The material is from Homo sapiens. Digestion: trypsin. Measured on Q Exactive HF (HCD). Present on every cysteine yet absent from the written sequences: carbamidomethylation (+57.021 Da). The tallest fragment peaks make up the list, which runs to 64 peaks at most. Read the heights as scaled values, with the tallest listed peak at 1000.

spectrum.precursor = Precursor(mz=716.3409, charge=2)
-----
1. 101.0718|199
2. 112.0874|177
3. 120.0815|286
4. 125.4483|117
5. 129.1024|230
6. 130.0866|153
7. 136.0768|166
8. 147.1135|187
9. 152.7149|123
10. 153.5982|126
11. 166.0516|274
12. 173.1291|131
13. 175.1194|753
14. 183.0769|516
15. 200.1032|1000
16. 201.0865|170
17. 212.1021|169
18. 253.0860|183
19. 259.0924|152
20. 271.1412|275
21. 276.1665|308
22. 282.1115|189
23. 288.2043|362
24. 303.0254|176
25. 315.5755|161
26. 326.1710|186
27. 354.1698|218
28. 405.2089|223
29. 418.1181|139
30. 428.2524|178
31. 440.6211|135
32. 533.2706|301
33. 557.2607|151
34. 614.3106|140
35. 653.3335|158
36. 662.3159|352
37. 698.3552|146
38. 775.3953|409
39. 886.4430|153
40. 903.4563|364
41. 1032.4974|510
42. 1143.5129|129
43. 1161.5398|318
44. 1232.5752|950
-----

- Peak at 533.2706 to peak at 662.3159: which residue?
  Subtraction gives 129.0453, which matches the residue mass of glutamate (E) (129.0426).

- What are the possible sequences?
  {"AQAEEQLEQETR": "very strong, 99%"}

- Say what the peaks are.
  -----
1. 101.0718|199 imm Q
2. 112.0874|177 imm R-NH3
3. 120.0815|286 unassigned
4. 125.4483|117 unassigned
5. 129.1024|230 unassigned
6. 130.0866|153 unassigned
7. 136.0768|166 unassigned
8. 147.1135|187 unassigned
9. 152.7149|123 unassigned
10. 153.5982|126 unassigned
11. 166.0516|274 unassigned
12. 173.1291|131 unassigned
13. 175.1194|753 y1
14. 183.0769|516 b2-NH3
15. 200.1032|1000 b2
16. 201.0865|170 int(AE)
17. 212.1021|169 unassigned
18. 253.0860|183 unassigned
19. 259.0924|152 int(EE)
20. 271.1412|275 b3
21. 276.1665|308 y2
22. 282.1115|189 unassigned
23. 288.2043|362 unassigned
24. 303.0254|176 unassigned
25. 315.5755|161 unassigned
26. 326.1710|186 unassigned
27. 354.1698|218 unassigned
28. 405.2089|223 y3
29. 418.1181|139 unassigned
30. 428.2524|178 unassigned
31. 440.6211|135 unassigned
32. 533.2706|301 y4
33. 557.2607|151 unassigned
34. 614.3106|140 unassigned
35. 653.3335|158 unassigned
36. 662.3159|352 y5
37. 698.3552|146 unassigned
38. 775.3953|409 y6
39. 886.4430|153 unassigned
40. 903.4563|364 y7
41. 1032.4974|510 y8
42. 1143.5129|129 unassigned
43. 1161.5398|318 y9
44. 1232.5752|950 y10
-----

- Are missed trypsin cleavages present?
  Zero.

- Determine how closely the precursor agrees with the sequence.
  The theoretical value, m/z 716.3392, yields a relative error of +2.4 ppm.

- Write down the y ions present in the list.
  y1, y2, y3, y4, y5, y6, y7, y8, y9 and y10.

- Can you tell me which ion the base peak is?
  Ion b2 is the peak at m/z 200.1032: the first 2 residues (AQ), charge 1+.